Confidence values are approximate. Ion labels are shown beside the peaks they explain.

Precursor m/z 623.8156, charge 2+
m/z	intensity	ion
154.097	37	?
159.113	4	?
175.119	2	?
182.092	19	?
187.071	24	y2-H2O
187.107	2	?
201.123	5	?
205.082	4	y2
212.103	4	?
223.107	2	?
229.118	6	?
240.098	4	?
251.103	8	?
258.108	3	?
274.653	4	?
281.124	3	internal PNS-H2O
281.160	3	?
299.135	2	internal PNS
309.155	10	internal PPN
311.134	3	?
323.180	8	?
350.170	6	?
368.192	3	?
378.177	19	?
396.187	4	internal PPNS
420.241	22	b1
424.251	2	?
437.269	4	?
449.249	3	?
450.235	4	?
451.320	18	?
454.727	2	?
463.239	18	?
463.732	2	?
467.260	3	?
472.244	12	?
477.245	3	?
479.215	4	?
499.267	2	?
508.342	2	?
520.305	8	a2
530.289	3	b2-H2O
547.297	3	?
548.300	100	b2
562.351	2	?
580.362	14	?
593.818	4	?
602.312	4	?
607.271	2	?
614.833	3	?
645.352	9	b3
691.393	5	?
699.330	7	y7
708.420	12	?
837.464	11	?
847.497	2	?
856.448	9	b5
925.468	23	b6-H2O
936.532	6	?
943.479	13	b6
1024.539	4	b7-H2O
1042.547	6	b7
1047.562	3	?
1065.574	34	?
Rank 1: (tmtpro)-DQPPNSVEG
Reliability: secure, 99%
Alternative assignments: n/a
Modified residues: a TMTpro tag on the N-terminus; Calculated monoisotopic mass: 1245.6162 Da; Error: +0.4 ppm; Explained intensity: 43%; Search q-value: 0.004; Species: Mus musculus; Neutral mass: 1245.617 Da

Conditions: The sample is from Mus musculus. Sample details: extract: streptavidin-enriched biotinylated proteins; fraction: fraction 1. Peptides were produced with trypsin as the protease. The fragmentation method was HCD.